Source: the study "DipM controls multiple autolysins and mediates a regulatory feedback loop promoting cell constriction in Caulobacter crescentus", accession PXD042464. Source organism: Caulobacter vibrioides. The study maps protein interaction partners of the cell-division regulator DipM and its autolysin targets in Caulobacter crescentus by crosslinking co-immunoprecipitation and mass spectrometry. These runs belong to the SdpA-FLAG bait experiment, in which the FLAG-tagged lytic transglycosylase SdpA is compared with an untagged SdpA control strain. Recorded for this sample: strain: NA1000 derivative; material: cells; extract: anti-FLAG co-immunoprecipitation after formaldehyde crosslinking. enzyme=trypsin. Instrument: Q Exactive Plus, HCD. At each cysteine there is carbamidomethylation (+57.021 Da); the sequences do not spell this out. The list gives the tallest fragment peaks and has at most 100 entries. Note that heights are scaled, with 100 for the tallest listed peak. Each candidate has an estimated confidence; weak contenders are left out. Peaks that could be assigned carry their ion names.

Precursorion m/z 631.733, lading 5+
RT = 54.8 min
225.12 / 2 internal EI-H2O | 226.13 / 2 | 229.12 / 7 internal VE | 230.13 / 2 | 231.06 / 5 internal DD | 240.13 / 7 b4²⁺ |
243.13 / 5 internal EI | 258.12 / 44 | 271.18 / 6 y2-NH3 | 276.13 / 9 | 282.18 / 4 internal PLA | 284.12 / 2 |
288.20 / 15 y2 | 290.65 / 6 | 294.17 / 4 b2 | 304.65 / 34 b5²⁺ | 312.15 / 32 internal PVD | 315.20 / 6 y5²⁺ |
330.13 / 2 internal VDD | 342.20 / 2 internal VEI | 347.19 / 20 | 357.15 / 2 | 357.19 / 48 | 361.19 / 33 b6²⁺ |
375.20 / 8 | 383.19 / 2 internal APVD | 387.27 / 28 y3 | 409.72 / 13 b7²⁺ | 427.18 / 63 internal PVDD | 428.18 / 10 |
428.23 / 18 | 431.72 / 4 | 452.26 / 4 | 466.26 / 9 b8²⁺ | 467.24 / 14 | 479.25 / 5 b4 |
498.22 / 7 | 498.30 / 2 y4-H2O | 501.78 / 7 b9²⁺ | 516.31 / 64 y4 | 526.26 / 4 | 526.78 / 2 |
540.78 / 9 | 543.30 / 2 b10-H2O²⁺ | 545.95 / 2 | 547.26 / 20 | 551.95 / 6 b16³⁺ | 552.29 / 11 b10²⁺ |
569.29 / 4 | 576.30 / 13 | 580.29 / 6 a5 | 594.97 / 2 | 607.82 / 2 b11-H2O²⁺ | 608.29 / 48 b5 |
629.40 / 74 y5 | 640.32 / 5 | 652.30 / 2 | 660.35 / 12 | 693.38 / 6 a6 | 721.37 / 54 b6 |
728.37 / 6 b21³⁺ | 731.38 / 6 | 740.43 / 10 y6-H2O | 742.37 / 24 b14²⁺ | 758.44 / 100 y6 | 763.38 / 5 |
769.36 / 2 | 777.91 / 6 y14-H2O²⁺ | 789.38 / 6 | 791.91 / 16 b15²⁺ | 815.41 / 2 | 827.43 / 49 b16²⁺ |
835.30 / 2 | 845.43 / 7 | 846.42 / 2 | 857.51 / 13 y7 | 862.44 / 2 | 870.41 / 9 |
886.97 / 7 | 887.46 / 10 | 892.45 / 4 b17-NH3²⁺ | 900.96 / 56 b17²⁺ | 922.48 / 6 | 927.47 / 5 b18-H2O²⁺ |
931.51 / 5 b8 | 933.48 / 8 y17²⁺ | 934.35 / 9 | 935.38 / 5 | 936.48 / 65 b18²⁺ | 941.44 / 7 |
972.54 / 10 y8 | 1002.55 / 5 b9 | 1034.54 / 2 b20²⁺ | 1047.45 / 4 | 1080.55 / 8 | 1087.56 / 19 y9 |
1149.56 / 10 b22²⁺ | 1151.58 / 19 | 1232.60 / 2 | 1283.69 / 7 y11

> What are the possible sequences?
#1 RHGQEIPLATEGGHVAFAPVDDVEIEVLR [99%]

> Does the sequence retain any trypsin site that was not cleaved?
Yes, 1: after R1.

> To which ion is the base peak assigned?
m/z 758.44 is identified as y6, representing the last 6 residues (EIEVLR), charge 1+.

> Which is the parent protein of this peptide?
Glucokinase (glk, B8GXA8), residues 155 to 183.